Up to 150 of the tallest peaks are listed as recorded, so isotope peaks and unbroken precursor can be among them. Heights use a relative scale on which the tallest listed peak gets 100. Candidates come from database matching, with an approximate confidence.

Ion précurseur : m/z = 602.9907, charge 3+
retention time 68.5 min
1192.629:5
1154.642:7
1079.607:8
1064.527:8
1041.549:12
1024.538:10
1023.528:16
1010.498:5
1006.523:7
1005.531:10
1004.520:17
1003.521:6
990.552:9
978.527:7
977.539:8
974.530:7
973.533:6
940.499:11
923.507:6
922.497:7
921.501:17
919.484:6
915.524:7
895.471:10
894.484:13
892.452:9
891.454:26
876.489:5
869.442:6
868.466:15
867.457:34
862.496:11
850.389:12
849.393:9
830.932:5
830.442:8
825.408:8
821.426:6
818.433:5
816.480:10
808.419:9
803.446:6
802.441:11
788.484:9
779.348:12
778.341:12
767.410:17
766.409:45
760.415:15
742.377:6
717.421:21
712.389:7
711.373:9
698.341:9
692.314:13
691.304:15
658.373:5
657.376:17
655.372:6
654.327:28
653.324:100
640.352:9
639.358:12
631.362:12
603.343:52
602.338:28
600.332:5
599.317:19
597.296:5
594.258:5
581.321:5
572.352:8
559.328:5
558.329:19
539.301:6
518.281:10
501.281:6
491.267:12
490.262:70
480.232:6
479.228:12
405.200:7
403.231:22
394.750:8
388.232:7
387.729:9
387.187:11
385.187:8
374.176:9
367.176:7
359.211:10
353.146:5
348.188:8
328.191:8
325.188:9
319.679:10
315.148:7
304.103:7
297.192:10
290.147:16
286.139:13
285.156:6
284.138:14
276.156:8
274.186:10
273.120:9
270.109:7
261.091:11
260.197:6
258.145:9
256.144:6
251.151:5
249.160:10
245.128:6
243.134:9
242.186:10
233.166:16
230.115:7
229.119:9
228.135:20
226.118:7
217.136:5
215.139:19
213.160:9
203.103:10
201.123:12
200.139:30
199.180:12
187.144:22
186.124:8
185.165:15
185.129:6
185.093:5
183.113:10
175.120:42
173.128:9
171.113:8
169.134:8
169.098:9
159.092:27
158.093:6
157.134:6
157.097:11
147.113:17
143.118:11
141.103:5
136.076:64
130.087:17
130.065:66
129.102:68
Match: KLWQTPWTLYSLDR
Est. probability: 99%
Formula: C86H127N21O22
Calculated mass: 1805.9465 Da
Error: +2.1 ppm
Intensity explained: 32%
Backbone bonds with an ion: 9 of 13
Fragment assignments:
ion	m/z
Imm-Y	136.076
y1-NH3	158.093
Imm-W	159.092
y1	175.120
b2	242.186
y2-NH3	273.120
y2	290.147
int(TPW-H2O)	367.176
int(TPW)	385.187
y3	403.231
y4	490.262
y4 isotope	491.267
b4-NH3	539.301
b5-H2O	639.358
b5-NH3	640.352
y5	653.324
y5 isotope	654.327
b5	657.376
y6	766.409
y6 isotope	767.410
b13-NH3(2+)	808.419
y13-H2O(2+)	830.932
y7	867.457
y7 isotope	868.466
b7	940.499
b8-H2O	1023.528
b8-H2O isotope	1024.538
b8	1041.549
b9	1154.642
Probable second peptide in the scan: TTIKNPFLMELLEEK/3 at m/z 602.66, with y1 147.113, b2 203.103, y2 276.156, y3 405.200, y4 518.281, b5 558.329, y5 631.362, b6 655.372, b7 802.441, y7 891.454, b8 915.524

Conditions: The material is from Maribacter sp. MAR_2009_72. Enzyme used for proteolysis: trypsin. Instrument: Q Exactive HF; fragmentation: HCD.